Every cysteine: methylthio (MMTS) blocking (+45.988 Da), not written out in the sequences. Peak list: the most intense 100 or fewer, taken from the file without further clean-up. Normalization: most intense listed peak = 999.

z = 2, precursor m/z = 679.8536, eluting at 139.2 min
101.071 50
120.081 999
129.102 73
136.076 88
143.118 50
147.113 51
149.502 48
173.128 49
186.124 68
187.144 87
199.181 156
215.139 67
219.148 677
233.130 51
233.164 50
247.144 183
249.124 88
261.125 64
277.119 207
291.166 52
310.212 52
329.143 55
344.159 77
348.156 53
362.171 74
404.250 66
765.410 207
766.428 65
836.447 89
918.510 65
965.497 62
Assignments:
| m/z | ion |
|---|---|
| 120.08 | imm(F) |
| 129.10 | y1-H2O |
| 136.08 | imm(Y) |
| 147.11 | y1 |
| 186.12 | y2-H2O |
| 187.14 | internal-TL-CO |
| 215.14 | internal-TL |
| 219.15 | a2 |
| 233.13 | internal-PY-CO |
| 247.14 | b2 |
| 249.12 | internal-FE-CO |
| 261.13 | internal-PY |
| 277.12 | internal-FE |
| 291.17 | y3 |
| 344.16 | internal-PYT-H2O |
| 348.16 | internal-FEA |
| 362.17 | internal-PYT |
| 404.25 | y4 |
| 765.41 | y7 |
| 836.45 | y8 |
| 965.50 | y9 |
Assignment: FVFEAPYTLSGK
Assignment confidence: 99%
Mods: none
Elemental formula: C66H95N13O18
Calculated mass: 1357.6918 Da
Explained intensity: 84%
Bond coverage: 7 of 11
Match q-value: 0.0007
Precursor neutral mass: 1357.693 Da
Residues whose order the peaks leave open: F1-V2, P6-T8, S10-G11

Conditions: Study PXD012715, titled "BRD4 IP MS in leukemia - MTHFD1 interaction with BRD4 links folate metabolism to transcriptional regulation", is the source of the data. Origin (species): Homo sapiens. enzyme=trypsin. Precursors were fragmented using HCD; instrument: Q Exactive.